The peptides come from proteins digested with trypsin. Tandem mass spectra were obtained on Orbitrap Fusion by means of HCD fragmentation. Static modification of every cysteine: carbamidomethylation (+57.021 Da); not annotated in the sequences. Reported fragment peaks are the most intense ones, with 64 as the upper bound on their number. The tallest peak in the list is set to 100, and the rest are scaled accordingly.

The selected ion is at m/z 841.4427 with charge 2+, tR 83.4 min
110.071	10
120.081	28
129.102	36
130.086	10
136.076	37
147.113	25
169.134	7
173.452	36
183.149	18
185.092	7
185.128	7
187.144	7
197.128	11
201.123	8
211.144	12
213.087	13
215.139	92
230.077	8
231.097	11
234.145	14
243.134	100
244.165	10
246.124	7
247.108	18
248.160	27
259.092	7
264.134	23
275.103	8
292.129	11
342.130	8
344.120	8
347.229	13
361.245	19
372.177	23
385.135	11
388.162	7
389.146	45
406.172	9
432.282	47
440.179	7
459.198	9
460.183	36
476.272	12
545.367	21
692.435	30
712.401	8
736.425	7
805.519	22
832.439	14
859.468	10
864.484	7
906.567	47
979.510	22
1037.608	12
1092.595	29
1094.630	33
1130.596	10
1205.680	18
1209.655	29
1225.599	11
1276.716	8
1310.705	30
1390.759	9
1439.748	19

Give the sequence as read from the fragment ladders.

The precursor sits at m/z 841.4427 with charge 2+, so the neutral mass is 1680.871 Da.

For the y series, read from the C-terminus and start from water plus a proton (19.018):
y1 147.113: +128.095 = K
y2 248.160: +101.047 = T
y3 361.245: +113.085 = L/I
y4 432.282: +71.037 = A
y5 545.367: +113.085 = L/I
y6 692.435: +147.068 = F
y7 805.519: +113.084 = L/I
y8 906.567: +101.048 = T
y9 1037.608: +131.041 = M
y10 1094.630: +57.022 = G
y11 1209.655: +115.025 = D
y12 1310.705: +101.050 = T
y13 1439.748: +129.043 = E
Gap between the last y ion and the whole peptide (MH+): 242.13 = a gap consistent with E + L/I, or K + N

b series, N-terminal residue first, counted from a proton (1.007):
b2 243.134: +242.127 = a gap consistent with E + L/I, or K + N
b3 372.177: +129.043 = E

These singly charged ions give only part of the sequence: (242.127 Da)ETDGMTLFLALTK. L stands for leucine or isoleucine, which have the same mass.

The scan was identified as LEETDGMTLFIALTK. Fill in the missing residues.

242.127 = LE (calculated 242.127)
Peptide mass: 1680.864 Da (calculated).

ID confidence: 99%
Ion assignments:
147.113  y1
248.160  y2
361.245  y3
432.282  y4
545.367  y5
692.435  y6
805.519  y7
906.567  y8
1037.608  y9
1094.630  y10
1209.655  y11
1310.705  y12
1439.748  y13
243.134  b2
372.177  b3
129.102  y1-H2O
130.086  y1-NH3
215.139  a2
832.439  prec-H2O++
185.128  internal IA
213.087  internal ET-H2O
231.097  internal ET
259.092  internal EE
120.081  F immonium